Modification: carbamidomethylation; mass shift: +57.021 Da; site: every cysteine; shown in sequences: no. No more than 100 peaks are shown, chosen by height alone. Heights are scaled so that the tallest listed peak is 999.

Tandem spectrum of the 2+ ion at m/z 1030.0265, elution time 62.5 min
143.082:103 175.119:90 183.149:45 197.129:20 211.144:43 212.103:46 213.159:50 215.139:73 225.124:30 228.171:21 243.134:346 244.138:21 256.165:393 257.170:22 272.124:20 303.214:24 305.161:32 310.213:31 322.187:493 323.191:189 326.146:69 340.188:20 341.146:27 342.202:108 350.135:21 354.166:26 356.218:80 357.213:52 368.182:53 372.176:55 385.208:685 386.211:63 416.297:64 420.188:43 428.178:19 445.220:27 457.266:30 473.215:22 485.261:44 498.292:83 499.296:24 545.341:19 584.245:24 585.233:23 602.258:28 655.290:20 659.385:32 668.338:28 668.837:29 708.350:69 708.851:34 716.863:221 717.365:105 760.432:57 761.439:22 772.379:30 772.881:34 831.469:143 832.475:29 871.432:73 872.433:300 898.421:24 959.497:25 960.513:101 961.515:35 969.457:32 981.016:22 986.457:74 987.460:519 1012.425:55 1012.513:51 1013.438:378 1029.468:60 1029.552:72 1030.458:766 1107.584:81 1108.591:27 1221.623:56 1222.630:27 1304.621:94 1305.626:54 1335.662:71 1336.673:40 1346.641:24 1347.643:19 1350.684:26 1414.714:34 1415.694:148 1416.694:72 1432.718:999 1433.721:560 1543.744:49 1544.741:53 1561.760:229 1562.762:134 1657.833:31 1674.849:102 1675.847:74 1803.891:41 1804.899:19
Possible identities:
- (carb)-VLELEPNNFEATNELRK 99%
Mods: carbamylation on the N-terminus
Monoisotopic mass: 2058.0382 Da
Precursor mass error: +0.1 ppm
Intensity explained: 61%
Taxon: Homo sapiens
Measured neutral mass: 2058.038 Da
Assignments: 1432.718 y12, 385.208 b3, 1433.721 y12 iso1, 256.165 b2, 243.134 internal LE, 1561.760 y13, 716.863 y12++, 1415.694 y12-NH3, 831.469 y7, 1562.762 y13 iso1, 717.365 y12++ iso1, 143.082 b1, 1674.849 y14, 960.513 y8, 498.292 b4, 1107.584 y9, 356.218 internal LEL, 1675.847 y14 iso1, 215.139 internal LE-CO, 1416.694 y12-NH3 iso1, 1335.662 y11, 708.350 y12-NH3++, 326.146 internal PNN, 416.297 y3, 386.211 b3 iso1, 760.432 y6, 1221.623 y10, 372.176 internal ELE, 1544.741 y13-NH3, 357.213 a3, 1543.744 y13-H2O, 212.103 internal PN, 485.261 internal LELE, 1803.891 y15, 1336.673 y11 iso1, 961.515 y8 iso1, 708.851 y12-NH3++ iso1, 1414.714 y12-H2O, 772.881 y13-H2O++ iso1, 659.385 y5, 1657.833 y14-NH3, 772.379 y13-H2O++, 225.124 internal LE-H2O, 832.475 y7 iso1, 668.837 y11++ iso1, 602.258 internal PNNFE, 668.338 y11++, 1108.591 y9 iso1, 1222.630 y10 iso1, 341.146 internal EPN, 354.166 internal ELE-H2O, 499.296 b4 iso1, 303.214 y2, 473.215 internal PNNF, 257.170 b2 iso1, 761.439 y6 iso1, 228.171 a2, 244.138 internal LE iso1, 340.188 internal LEP, 545.341 y4, 1804.899 y15 iso1

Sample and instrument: This one is from Homo sapiens. Recorded for this sample: clinical group: histologically normal; time: adult; material: CD4+ T cells; extract: basic reversed-phase peptide fractionation; method: basic reversed-phase fractionation, LTQ Orbitrap Elite; fraction: 05. Digestion protease: trypsin. Fragmented by HCD.